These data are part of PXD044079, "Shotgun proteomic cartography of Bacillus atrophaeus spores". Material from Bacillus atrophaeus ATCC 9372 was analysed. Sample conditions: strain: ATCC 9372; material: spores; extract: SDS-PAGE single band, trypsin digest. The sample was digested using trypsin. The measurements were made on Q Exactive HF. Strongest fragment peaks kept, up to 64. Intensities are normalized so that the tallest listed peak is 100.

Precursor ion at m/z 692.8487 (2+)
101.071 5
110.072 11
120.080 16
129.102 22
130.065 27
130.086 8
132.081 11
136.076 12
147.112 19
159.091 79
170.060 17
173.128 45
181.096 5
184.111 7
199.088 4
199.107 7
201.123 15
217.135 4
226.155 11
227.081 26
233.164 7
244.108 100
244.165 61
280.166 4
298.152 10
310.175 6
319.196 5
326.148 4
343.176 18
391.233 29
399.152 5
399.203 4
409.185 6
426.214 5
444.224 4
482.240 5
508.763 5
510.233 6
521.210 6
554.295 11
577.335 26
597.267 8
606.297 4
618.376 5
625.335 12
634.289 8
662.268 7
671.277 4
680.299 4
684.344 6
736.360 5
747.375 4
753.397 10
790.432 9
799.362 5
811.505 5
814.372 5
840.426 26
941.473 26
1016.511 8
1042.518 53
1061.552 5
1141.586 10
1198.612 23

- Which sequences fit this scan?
  WGVTTSQAYFPK
Est. probability: 99%
Lower-ranked matches: n/a

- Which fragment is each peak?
  Imm-Q = 101.07, Imm-F = 120.08, y1-H2O = 129.10, y1-NH3 = 130.09, Imm-Y = 136.08, y1 = 147.11, Imm-W = 159.09, int(VT-CO) = 173.13, int(VT) = 201.12, y2-H2O = 226.16, b2 = 244.11, y2 = 244.17, b3 = 343.18, y3 = 391.23, b4-H2O = 426.21, b4 = 444.22, int(QAYF) = 510.23, y4 = 554.30, y5 = 625.34, y6-NH3 = 736.36, y6 = 753.40, b8-NH3 = 814.37, y7 = 840.43, y8 = 941.47, y9 = 1042.52, y10 = 1141.59, y11 = 1198.61

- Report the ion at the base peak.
  The peak at m/z 244.108 belongs to b2, i.e. the first 2 residues (WG), charge 1+.